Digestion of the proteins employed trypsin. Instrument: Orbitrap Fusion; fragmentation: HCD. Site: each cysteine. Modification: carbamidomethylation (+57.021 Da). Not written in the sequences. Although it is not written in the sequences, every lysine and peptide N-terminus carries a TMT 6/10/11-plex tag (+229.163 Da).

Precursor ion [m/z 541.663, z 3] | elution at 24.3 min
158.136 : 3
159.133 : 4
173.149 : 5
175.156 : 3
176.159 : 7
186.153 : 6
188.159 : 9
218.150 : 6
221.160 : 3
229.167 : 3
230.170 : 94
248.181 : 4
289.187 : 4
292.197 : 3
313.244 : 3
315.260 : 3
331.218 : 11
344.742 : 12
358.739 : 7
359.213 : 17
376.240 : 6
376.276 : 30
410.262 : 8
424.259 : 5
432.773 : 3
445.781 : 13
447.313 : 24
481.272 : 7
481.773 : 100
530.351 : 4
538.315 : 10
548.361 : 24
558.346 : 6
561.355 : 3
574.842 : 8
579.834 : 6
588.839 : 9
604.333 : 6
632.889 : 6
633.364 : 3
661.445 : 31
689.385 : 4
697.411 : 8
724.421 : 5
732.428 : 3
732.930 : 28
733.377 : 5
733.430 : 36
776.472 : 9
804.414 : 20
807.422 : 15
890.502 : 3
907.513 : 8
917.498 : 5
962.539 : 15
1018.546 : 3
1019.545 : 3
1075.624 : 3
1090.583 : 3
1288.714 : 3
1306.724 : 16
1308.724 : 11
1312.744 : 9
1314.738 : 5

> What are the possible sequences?
EKMDLTAK
Reliability: 99%

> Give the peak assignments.
230.170 is cleaved tag; 331.218 is a1; 358.739 is b2(2+); 359.213 is b1; 376.276 is y1; 424.259 is b3(2+); 447.313 is y2; 481.773 is b4(2+); 530.351 is y3-18; 538.315 is b5(2+); 548.361 is y3; 579.834 is b6-18(2+); 588.839 is b6(2+); 604.333 is internal KMD; 632.889 is y7(2+); 661.445 is y4; 776.472 is y5; 907.513 is y6; 962.539 is b4; 1075.624 is b5

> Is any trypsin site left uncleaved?
1 in total, after K2.

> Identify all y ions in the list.
y1, y2, y3, y4, y5, y6 and y7.